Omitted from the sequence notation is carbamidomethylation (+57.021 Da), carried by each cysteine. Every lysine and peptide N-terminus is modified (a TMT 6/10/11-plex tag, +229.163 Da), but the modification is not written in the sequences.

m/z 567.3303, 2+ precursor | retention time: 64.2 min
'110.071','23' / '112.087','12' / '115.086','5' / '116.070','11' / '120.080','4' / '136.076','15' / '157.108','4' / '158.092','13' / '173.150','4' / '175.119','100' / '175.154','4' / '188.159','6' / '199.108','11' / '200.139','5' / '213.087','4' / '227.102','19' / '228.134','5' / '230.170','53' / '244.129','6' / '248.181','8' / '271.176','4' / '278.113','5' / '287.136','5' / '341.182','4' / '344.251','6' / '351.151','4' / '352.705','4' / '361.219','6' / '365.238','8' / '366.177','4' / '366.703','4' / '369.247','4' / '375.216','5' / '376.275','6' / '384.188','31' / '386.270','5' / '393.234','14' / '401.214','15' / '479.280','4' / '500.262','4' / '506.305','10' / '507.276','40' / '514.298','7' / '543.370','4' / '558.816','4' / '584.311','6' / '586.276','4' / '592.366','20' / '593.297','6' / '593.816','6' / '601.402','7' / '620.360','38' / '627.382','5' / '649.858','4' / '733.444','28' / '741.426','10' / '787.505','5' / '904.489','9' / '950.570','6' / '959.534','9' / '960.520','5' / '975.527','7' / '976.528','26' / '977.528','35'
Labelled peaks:
- 175.119: y1+
- 401.214: y3+
- 514.298: y4+
- 627.382: y5+
- 741.426: y6+
- 393.234: b1+
- 507.276: b2+
- 620.360: b3+
- 733.444: b4+
- 959.534: b6+
- 157.108: y1-H2O+
- 158.092: y1-NH3+
- 287.136: y2-NH3+
- 384.188: y3-NH3+
- 365.238: a1+
- 479.280: a2+
- 592.366: a3+
- 558.816: parent-NH3++
- 199.108: int. PE-CO
- 200.139: int. NI-CO
- 227.102: int. PE
- 228.134: int. NI
- 112.087: Imm-R-NH3
- 136.076: Imm-Y
- 230.170: whole tag
Sequences that fit:
* YNILPER (prob. 95%)
Modifications: only the fixed ones
Formula: C49[13C]4H85N12[15N]O14
Precursor error: +1.5 ppm
Bonds covered: 5 of 6
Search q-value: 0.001
Species: Canis lupus
Measured neutral mass: 1132.646 Da
Order not shown by the fragments: P5-E6

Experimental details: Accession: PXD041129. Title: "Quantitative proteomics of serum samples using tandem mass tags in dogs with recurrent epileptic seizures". Sampled organism(s): Canis lupus. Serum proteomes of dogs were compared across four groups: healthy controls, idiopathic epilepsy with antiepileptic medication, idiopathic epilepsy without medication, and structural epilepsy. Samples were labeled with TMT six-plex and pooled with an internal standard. Sample conditions: material: serum. The proteins underwent trypsin digestion. Note that the instrument was Q Exactive.